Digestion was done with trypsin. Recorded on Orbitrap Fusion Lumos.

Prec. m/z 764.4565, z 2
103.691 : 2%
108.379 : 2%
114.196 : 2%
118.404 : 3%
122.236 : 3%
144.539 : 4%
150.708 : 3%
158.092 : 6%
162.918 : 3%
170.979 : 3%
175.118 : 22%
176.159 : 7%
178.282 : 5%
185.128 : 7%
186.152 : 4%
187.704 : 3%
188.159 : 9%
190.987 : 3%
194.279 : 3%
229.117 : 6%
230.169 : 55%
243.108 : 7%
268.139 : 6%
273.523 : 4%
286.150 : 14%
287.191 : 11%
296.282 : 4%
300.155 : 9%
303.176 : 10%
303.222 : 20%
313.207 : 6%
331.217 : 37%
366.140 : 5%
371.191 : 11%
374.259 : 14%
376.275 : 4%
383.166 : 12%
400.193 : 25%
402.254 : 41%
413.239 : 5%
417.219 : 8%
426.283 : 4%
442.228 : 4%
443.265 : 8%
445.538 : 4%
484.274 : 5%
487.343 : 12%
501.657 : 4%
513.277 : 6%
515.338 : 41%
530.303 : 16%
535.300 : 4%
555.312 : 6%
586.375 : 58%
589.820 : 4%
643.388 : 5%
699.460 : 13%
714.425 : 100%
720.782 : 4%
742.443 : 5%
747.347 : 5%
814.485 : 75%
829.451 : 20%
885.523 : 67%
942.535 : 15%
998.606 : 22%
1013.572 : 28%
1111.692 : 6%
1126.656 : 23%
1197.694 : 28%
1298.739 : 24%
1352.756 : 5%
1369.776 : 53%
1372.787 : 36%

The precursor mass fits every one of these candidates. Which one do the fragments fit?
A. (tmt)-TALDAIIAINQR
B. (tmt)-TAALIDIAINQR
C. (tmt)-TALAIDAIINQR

Choose C, (tmt)-TALAIDAIINQR. Totals of matched b and y ions: 14 for A, 16 for B and 20 for C.

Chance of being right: 0.99
Fragment matches:
158.092  y1-NH3
175.118  y1
185.128  internal AL
229.117  internal ID
230.169  tag ion
243.108  internal NQ
286.150  y2-NH3
300.155  internal AID
303.176  y2
303.222  a1
331.217  b1
371.191  internal AIDA
374.259  a2
400.193  y3-NH3
402.254  b2
413.239  internal LAID
417.219  y3
487.343  a3
513.277  y4-NH3
515.338  b3
530.303  y4
586.375  b4
643.388  y5
699.460  b5
714.425  y6
814.485  b6
829.451  y7
885.523  b7
942.535  y8
998.606  b8
1013.572  y9
1111.692  b9
1126.656  y10
1197.694  y11